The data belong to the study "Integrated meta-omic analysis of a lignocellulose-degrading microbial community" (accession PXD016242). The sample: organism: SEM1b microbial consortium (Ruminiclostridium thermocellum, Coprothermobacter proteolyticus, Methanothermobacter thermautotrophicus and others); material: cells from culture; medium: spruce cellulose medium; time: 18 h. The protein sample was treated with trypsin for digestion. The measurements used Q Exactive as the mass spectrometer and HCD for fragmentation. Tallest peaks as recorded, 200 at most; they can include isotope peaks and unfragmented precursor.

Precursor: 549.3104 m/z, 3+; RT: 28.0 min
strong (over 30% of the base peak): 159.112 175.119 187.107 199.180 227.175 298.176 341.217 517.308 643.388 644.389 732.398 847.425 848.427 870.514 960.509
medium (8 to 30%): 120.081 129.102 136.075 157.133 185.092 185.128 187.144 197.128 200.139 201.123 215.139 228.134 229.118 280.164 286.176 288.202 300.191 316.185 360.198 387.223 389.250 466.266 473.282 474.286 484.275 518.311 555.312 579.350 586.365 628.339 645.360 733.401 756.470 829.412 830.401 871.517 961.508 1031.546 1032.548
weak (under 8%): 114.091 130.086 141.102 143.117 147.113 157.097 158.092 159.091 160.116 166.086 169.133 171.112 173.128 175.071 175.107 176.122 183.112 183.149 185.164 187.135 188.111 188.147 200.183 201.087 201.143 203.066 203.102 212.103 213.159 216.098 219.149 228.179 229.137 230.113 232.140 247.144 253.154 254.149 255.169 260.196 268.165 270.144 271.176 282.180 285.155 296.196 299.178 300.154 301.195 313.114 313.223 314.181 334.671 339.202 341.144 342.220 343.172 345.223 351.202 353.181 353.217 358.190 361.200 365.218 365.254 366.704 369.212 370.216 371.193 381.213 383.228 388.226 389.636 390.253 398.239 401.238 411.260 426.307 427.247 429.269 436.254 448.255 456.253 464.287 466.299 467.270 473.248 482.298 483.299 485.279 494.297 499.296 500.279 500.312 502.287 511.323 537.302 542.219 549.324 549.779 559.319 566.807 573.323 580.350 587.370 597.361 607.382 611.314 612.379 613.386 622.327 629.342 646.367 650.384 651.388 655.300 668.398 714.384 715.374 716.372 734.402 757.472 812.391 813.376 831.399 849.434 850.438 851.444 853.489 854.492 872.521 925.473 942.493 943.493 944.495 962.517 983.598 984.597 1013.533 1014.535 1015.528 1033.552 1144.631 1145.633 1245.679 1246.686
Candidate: SVITTLAIDSQQTIR
Match confidence: firm, 99%
Mods: none
Molecular formula: C70H124N20O25
Calculated monoisotopic mass: 1644.9046 Da
Precursor error: +2.9 ppm
Explained intensity: 56%
Bond coverage: 13 of 14
Precursor neutral mass: 1644.909 Da
Order not fixed by the main ion series: S1-V2
Assigned peaks:
| m/z | ion |
|---|---|
| 175.12 | y1+ +R |
| 288.20 | y2+ +I |
| 389.25 | y3+ +T |
| 517.31 | y4+ +Q |
| 645.36 | y5+ +Q |
| 732.40 | y6+ +S |
| 366.70 | y6++ |
| 847.43 | y7+ +D |
| 960.51 | y8+ +I |
| 1031.55 | y9+ +A |
| 1144.63 | y10+ +L |
| 1245.68 | y11+ +T |
| 187.11 | b2+ +SV |
| 300.19 | b3+ +I |
| 401.24 | b4+ +T |
| 502.29 | b5+ +T |
| 158.09 | y1-NH3+ |
| 271.18 | y2-NH3+ |
| 499.30 | y4-H2O+ |
| 500.28 | y4-NH3+ |
| 628.34 | y5-NH3+ |
| 314.18 | y5-H2O++ |
| 714.38 | y6-H2O+ |
| 715.37 | y6-NH3+ |
| 358.19 | y6-NH3++ |
| 829.41 | y7-H2O+ |
| 830.40 | y7-NH3+ |
| 942.49 | y8-H2O+ |
| 1013.53 | y9-H2O+ |
| 282.18 | b3-H2O+ |
| 383.23 | b4-H2O+ |
| 484.28 | b5-H2O+ |
| 597.36 | b6-H2O+ |
| 668.40 | b7-H2O+ |
| 159.11 | a2+ |
| 157.13 | internal-LA-CO |
| 175.07 | internal-DS-CO |
| 175.11 | internal-TT-CO |
| 185.09 | internal-TT-H2O |
| 185.13 | internal-LA |
| 185.16 | internal-VI-CO |
| 187.14 | internal-IT-CO |
| 197.13 | internal-IT-H2O |
| 201.12 | internal-ID-CO |
| 203.07 | internal-DS |
| 203.10 | internal-TT |
| 212.10 | internal-QT-H2O |
| 213.16 | internal-VI |
| 215.14 | internal-IT |
| 216.10 | internal-SQ |
| 229.12 | internal-ID |
| 230.11 | internal-QT |
| 268.17 | internal-TLA-H2O |
| 286.18 | internal-TLA |
| 298.18 | internal-ITT-H2O |
| 300.15 | internal-AID |
| 316.19 | internal-ITT |
| 387.22 | internal-TTLA |
| 429.27 | internal-ITTL |
| 160.12 | a2+ isotope |
| 176.12 | y1+ isotope |
| 188.11 | b2+ isotope |
| 188.15 | internal-IT-CO isotope |
| 299.18 | internal-ITT-H2O isotope |
| 301.20 | b3+ isotope |
| 388.23 | internal-TTLA isotope |
| 390.25 | y3+ isotope |
| 485.28 | b5-H2O+ isotope |
| 518.31 | y4+ isotope |
| 629.34 | y5-NH3+ isotope |
| 646.37 | y5+ isotope |
| 716.37 | y6-NH3+ isotope |
| 733.40 | y6+ isotope |
| 734.40 | y6+ 2nd isotope |
| 831.40 | y7-NH3+ isotope |
| 848.43 | y7+ isotope |
| 849.43 | y7+ 2nd isotope |
| 850.44 | y7+ 3rd isotope |
| 943.49 | y8-H2O+ isotope |
| 944.50 | y8-H2O+ 2nd isotope |
| 961.51 | y8+ isotope |
| 962.52 | y8+ 2nd isotope |
| 1014.54 | y9-H2O+ isotope |
| 1032.55 | y9+ isotope |
| 1033.55 | y9+ 2nd isotope |
| 1145.63 | y10+ isotope |
| 1246.69 | y11+ isotope |